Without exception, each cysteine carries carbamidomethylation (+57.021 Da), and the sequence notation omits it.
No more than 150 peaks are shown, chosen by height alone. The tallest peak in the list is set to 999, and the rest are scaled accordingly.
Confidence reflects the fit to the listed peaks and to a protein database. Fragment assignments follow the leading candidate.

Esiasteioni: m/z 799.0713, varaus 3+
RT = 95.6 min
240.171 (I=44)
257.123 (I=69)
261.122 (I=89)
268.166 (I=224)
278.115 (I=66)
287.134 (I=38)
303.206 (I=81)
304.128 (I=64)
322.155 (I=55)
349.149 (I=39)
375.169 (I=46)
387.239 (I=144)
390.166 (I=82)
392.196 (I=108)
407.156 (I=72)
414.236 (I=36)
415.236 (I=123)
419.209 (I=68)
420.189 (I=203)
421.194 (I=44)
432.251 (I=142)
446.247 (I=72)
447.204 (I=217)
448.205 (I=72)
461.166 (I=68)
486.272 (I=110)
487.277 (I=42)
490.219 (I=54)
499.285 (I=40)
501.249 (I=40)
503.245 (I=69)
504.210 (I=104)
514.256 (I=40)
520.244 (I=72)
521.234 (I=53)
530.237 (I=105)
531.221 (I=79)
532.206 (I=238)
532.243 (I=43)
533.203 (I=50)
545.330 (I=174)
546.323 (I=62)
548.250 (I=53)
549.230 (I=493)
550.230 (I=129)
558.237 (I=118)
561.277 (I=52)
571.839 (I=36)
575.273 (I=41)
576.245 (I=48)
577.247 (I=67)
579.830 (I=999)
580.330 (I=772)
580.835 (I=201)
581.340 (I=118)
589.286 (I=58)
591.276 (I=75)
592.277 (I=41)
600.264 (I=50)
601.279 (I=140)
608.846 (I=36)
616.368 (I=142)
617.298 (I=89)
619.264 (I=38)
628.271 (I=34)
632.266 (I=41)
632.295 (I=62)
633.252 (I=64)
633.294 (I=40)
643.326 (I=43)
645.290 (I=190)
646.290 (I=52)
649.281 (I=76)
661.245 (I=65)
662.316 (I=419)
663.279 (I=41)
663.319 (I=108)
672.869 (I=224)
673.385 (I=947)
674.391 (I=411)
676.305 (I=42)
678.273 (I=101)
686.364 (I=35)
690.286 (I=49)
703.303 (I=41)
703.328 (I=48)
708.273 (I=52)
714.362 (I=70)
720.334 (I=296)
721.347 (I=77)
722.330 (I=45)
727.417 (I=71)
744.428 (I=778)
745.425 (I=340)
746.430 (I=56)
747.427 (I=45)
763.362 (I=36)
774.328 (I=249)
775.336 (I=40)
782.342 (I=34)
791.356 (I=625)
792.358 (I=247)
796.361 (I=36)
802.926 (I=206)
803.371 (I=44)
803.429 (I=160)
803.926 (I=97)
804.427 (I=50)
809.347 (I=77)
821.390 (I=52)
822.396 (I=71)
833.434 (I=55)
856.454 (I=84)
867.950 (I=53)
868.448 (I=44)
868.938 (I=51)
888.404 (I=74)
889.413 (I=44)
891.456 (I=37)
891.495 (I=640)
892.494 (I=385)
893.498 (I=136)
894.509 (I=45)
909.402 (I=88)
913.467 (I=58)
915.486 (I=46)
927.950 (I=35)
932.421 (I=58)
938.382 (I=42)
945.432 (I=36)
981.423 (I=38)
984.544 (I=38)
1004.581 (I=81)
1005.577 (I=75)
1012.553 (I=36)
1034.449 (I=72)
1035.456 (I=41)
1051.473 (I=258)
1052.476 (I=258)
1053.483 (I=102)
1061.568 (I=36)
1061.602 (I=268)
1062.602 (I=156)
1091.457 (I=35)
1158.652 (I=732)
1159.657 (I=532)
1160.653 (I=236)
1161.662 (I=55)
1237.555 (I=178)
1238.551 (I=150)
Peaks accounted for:
  303.206 y3 +GVK
  432.251 y4 +E
  545.330 y5 +L
  616.368 y6 +A
  673.385 y7 +G
  744.428 y8 +A
  891.495 y9 +F
  446.247 y9++
  1004.581 y10 +L
  1061.602 y11 +G
  1158.652 y12 +P
  579.830 y12++
  672.869 y13++ +W
  802.926 y15++ +PY
  257.123 b3 +AAN
  420.189 b4 +Y
  549.230 b5 +E
  662.316 b6 +I
  791.356 b7 +E
  888.404 b8 +P
  1051.473 b9 +Y
  1237.555 b10 +W
  414.236 y4-H2O
  915.486 y17-NH3++
  531.221 b5-H2O
  532.206 b5-NH3
  645.290 b6-NH3
  774.328 b7-NH3
  1034.449 b9-NH3
  392.196 a4
  521.234 a5
  763.362 a7
  261.122 internal PY
  268.166 internal PGL
  278.115 internal NY
  349.149 internal ANY
  390.166 internal EPY
  407.156 internal NYE
  415.236 internal PGLF
  447.204 internal PYW
  486.272 internal PGLFA
  520.244 internal NYEI
  576.245 internal EPYW
  601.279 internal PYWPG
  714.362 internal PYWPGL
  421.194 b4 isotope
  448.205 internal PYW isotope
  487.277 internal PGLFA isotope
  550.230 b5 isotope
  580.330 y12++ isotope
  580.835 y12++ 2nd isotope
  581.340 y12++ 3rd isotope
  646.290 b6-NH3 isotope
  663.319 b6 isotope
  674.391 y7 isotope
  745.425 y8 isotope
  746.430 y8 2nd isotope
  747.427 y8 3rd isotope
  775.336 b7-NH3 isotope
  792.358 b7 isotope
  803.429 y15++ isotope
  803.926 y15++ 2nd isotope
  804.427 y15++ 3rd isotope
  889.413 b8 isotope
  892.494 y9 isotope
  893.498 y9 2nd isotope
  894.509 y9 3rd isotope
  1005.577 y10 isotope
  1035.456 b9-NH3 isotope
  1052.476 b9 isotope
  1053.483 b9 2nd isotope
  1062.602 y11 isotope
  1159.657 y12 isotope
  1160.653 y12 2nd isotope
  1161.662 y12 3rd isotope
  1238.551 b10 isotope
Proposed sequence: AANYEIEPYWPGLFAGALEGVK - 0.99
Formula: C114H163N25O32 | Calculated monoisotopic mass: 2394.1896 Da | Precursor mass error: +1.0 ppm | Share of listed intensity explained: 78% | Bonds covered: 17 of 21 | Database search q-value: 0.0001 | Observed mass: 2394.192 Da

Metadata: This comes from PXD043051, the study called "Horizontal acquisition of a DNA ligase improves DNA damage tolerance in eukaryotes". The sample originates from Adineta vaga. Experimental condition: material: whole animal soluble protein extract. Digestion: trypsin. The instrument in this experiment was timsTOF Pro.